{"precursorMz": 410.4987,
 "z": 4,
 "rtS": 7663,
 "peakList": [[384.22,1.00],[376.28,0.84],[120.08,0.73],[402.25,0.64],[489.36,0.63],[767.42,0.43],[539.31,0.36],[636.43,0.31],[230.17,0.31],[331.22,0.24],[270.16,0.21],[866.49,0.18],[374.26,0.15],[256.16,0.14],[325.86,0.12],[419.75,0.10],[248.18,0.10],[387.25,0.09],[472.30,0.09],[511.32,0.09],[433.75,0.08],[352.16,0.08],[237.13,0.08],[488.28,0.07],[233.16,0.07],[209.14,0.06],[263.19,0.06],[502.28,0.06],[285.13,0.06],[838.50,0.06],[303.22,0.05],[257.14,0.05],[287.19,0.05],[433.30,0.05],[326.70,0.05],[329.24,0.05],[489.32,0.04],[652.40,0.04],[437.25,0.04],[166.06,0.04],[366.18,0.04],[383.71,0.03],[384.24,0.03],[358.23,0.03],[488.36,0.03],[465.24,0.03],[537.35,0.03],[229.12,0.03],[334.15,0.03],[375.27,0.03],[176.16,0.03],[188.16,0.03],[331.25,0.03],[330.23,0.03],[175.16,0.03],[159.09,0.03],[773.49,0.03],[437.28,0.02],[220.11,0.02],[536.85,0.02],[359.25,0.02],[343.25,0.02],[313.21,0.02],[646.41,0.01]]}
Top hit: (tmt)-TAHIDVHFLK(tmt) [99%]
Elemental formula: C71[13C]8H125N17[15N]2O18
Mass error: -0.1 ppm
Share of listed intensity explained: 83%
Bonds covered: 9 of 9
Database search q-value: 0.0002
Source protein: Integrin alpha-6 (ITGA6, P23229)
Residues: 653-662
Taxon: Homo sapiens
Precursor neutral mass: 1637.966 Da
Fragment assignments: {"120.08": "imm F", "209.14": "VH-CO internal", "229.12": "ID internal", "230.17": "tag ion", "237.13": "VH internal", "257.14": "HF-CO internal", "270.16": "b3++", "285.13": "HF internal", "303.22": "a1+", "326.70": "b4++", "331.22": "b1+", "352.16": "DVH internal", "359.25": "y1-NH3+", "366.18": "HID internal", "374.26": "a2+", "376.28": "y1+", "384.22": "b5++", "384.24": "b2-H2O+", "387.25": "y4++", "402.25": "b2+", "433.75": "b6++", "465.24": "HIDV internal", "489.36": "y2+", "502.28": "b7++", "511.32": "a3+", "539.31": "b3+", "636.43": "y3+", "652.40": "b4+", "767.42": "b5+", "773.49": "y4+", "838.50": "a6+", "866.49": "b6+"}

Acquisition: Taxon: Homo sapiens. The sample: material: lung tissue; clinical group: never-smoker lung adenocarcinoma without EGFR or ALK alteration; extract: tryptic peptides, high-pH reversed-phase fraction, global proteome; fraction: 10. The proteins had been digested by trypsin. How were the spectra acquired? On Q Exactive, using HCD.